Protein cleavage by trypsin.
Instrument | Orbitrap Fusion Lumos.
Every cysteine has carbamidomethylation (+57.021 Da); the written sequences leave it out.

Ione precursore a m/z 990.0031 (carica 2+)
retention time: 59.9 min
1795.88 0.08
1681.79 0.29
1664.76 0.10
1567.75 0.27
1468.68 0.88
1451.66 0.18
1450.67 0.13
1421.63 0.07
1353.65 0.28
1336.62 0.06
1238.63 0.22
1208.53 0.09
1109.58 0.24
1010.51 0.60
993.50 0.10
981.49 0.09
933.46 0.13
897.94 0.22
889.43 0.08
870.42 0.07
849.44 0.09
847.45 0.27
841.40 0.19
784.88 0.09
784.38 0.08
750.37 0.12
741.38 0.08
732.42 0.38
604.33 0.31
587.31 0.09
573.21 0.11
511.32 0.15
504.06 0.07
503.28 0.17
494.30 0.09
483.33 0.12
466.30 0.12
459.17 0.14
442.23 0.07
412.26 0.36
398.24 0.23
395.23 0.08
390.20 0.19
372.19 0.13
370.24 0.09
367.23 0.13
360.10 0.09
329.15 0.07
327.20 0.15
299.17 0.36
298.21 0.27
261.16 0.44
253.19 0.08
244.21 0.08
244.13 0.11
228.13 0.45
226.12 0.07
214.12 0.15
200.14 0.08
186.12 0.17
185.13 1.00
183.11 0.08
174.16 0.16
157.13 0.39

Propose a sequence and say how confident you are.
{"IALNVDDEVYDKTLENK": "99%"}

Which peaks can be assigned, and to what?
b(2)	185.13
y(12)	1468.68
y(8)	1010.51
int. LN	228.13
y(2)	261.16
a(2)	157.13
y(6)	732.42
b(4)	412.26
int. ALN	299.17
y(5)	604.33
y(14)	1681.79
y(11)	1353.65
y(7)	847.45
b(3)	298.21
y(13)	1567.75
y(9)	1109.58
int. ALNV	398.24
y(10)	1238.63
y(15)^2	897.94
y(14)^2	841.40
y(3)	390.20
y(12)-NH3	1451.66
int. NV-CO	186.12
y(4)	503.28
b(5)	511.32
int. NV	214.12
int. LNV	327.20
int. VDDE	459.17
y(16)^2	933.46
y(12)-H2O	1450.67
y(3)-H2O	372.19
a(5)	483.33
y(2)-NH3	244.13
y(8)-NH3	993.50
y(14)-NH3	1664.76
int. DDE	360.10
b(5)-NH3	494.30
y(13)^2 13C	784.88
precursor-NH3^2	981.49
y(5)-NH3	587.31
b(4)-NH3	395.23
y(13)^2	784.38
int. LN-CO	200.14
y(15)-NH3^2	889.43
b(7)	741.38
int. NVD	329.15
int. LNVD	442.23
b(8)	870.42
y(11)-NH3	1336.62

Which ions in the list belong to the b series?
b2, b3, b4, b5, b7 and b8.

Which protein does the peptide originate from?
Pyruvate, phosphate dikinase (PPDK, P37213), residues 142 to 158 (other genes whose proteins hold it: 1).

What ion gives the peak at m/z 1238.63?
The ion y(10) gives the peak at m/z 1238.63; it corresponds to the last 10 residues (EVYDKTLENK), charge 1+.